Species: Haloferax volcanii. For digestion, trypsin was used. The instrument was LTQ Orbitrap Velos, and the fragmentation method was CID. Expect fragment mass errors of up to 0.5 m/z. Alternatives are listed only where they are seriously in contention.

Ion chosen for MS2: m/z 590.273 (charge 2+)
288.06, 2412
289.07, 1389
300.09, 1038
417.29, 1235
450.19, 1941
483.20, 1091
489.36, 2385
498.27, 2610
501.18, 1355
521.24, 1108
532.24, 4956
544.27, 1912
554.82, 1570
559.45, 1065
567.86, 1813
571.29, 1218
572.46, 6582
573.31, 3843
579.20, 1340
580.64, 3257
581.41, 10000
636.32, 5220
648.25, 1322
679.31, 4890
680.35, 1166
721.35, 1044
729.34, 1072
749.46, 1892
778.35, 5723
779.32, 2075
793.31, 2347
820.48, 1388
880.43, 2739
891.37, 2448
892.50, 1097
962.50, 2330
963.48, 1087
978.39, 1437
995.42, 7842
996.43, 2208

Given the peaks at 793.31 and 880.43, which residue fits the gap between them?
The residue mass of serine (S) is 87.03, which matches the gap of 87.12.

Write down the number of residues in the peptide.
10 residues.

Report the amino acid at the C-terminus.
Arginine, R.

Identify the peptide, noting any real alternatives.
AIDSNFDQNR - confident

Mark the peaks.
300.09 = b(3), 417.29 = y(3), 483.20 = b(5)-H2O, 498.27 = y(8)^2, 501.18 = b(5), 532.24 = y(4), 554.82 = y(9)^2, 581.41 = p-H2O^2, 648.25 = b(6), 679.31 = y(5), 680.35 = y(5) iso1, 793.31 = y(6), 880.43 = y(7), 891.37 = b(8), 892.50 = b(8) iso1, 978.39 = y(8)-NH3, 995.42 = y(8), 996.43 = y(8) iso1

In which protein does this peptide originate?
Zinc-containing ferredoxin (FQA18_14355, A0A558G8D0), residues 2 to 11.

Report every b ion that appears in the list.
b3, b5, b6 and b8.

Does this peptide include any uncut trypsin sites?
No missed cleavages.

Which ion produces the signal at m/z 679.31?
m/z 679.31 is y(5): the last 5 residues (FDQNR), charge 1+.